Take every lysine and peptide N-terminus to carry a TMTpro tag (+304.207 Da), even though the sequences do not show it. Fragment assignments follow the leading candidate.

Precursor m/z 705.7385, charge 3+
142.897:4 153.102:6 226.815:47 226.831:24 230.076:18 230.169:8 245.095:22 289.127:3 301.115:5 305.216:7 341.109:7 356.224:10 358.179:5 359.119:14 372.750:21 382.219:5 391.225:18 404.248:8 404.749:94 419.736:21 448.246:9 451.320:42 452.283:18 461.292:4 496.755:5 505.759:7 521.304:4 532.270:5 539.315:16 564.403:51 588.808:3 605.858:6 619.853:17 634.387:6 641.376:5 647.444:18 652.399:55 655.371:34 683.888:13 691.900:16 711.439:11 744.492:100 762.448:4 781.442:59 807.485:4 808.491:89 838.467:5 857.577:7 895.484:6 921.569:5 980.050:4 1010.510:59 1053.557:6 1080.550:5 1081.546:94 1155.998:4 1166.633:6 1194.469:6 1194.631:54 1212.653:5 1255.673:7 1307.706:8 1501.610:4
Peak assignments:
  230.076 int GGD
  245.095 int PM(ox)
  301.115 int GGDA
  305.216 cleaved tag
  356.224 y3++
  358.179 int IPM(ox)
  359.119 int EGGD
  372.750 y4-CH4SO++
  404.749 y4++
  451.320 y1
  452.283 b1
  461.292 y5++
  521.304 b2-H2O
  539.315 b2
  564.403 y2
  634.387 b3-H2O
  647.444 y3-CH4SO
  652.399 b3
  711.439 y3
  744.492 y4-CH4SO
  781.442 b4
  808.491 y4
  838.467 b5
  857.577 y5-CH4SO
  895.484 b6
  921.569 y5
  1010.510 b7
  1053.557 a8
  1081.546 b8
  1166.633 a9
  1194.631 b9
  1307.706 b10
Match: FSLEGGDALIPM(ox)LK
Confidence: very strong, 99%
Modified residues: oxidation on M12
Chemical formula: C84[13C]14H161N17[15N]4O27S
Theoretical neutral mass: 2114.1943 Da
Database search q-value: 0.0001
Observed mass: 2114.194 Da
Residues whose order the peaks leave open: none

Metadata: Proteolysis was carried out with trypsin. The instrument was Orbitrap Fusion Lumos.